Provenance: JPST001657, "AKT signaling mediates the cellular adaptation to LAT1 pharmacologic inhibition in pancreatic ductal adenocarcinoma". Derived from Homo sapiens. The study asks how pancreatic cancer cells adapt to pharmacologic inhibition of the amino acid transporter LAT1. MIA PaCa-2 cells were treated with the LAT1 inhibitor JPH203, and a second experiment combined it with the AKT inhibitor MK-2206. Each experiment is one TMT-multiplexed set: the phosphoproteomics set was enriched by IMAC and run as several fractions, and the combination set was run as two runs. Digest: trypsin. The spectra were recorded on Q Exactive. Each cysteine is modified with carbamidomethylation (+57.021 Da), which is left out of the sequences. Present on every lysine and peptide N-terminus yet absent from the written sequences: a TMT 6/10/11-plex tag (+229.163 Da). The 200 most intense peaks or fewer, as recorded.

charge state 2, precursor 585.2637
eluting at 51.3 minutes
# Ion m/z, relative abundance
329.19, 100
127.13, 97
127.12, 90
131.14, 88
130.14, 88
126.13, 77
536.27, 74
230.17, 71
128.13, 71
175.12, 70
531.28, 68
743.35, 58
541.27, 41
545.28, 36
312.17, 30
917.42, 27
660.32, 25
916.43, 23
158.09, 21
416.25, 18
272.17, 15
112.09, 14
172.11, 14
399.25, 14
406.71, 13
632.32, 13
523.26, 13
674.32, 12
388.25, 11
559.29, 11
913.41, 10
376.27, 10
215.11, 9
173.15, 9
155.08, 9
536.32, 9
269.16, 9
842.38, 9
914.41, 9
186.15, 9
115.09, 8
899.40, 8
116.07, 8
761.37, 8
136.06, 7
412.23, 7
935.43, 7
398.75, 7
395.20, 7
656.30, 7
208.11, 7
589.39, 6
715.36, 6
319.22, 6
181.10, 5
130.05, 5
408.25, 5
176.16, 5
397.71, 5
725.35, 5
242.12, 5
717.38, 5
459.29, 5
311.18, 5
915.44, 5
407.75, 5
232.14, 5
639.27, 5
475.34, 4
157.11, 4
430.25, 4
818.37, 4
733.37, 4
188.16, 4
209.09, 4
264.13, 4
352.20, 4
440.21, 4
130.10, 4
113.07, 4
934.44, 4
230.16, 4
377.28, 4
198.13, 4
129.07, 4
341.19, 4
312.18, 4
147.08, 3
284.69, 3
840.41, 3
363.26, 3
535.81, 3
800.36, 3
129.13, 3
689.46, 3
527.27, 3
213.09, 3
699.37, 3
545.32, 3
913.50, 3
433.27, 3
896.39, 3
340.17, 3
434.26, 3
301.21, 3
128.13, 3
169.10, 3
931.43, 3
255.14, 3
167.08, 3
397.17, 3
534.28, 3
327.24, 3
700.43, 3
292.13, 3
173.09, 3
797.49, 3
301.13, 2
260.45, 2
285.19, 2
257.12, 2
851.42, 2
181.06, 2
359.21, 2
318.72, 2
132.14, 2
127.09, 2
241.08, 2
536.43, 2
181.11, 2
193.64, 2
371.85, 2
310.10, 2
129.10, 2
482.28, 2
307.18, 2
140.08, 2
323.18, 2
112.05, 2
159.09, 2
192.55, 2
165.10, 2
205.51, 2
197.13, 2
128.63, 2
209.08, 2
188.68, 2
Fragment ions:
y1 175.12
y2 232.14
y3 329.19
b1 416.25
b2 531.28
b3 660.32
y1-H2O 157.11
y1-NH3 158.09
y2-NH3 215.11
y3-H2O 311.18
y3-NH3 312.17
y4-H3PO4 412.23
y5-H3PO4 541.27
y6-H3PO4 656.30
b4-H3PO4 743.35
b5-H3PO4 840.41
a1 388.25
a3 632.32
p-H3PO4²⁺ 536.27
internal-PG-CO 127.09
internal-PG 155.08
imm R-NH3 112.09
imm W 159.09
tag ion 230.17
tag reporter 126.13
tag reporter 127.12
tag reporter 127.13
tag reporter 128.13
tag reporter 128.13
tag reporter 129.13
tag reporter 130.14
tag reporter 131.14
tag reporter iso1 132.14
Proposed sequence: WDET(ph)PGR
Probability: 99%
Other possibilities: none in contention
Mods: phosphorylation on T4
Calculated mass: 1168.5117 Da
Precursor mass error: +1.0 ppm
Intensity explained: 66%
Bond coverage: 6 of 6
From protein: Splicing factor 3B subunit 1 (SF3B1, O75533)
Protein positions: 232-238
Species: Homo sapiens
Precursor neutral mass: 1168.513 Da
Residues whose order the peaks leave open: none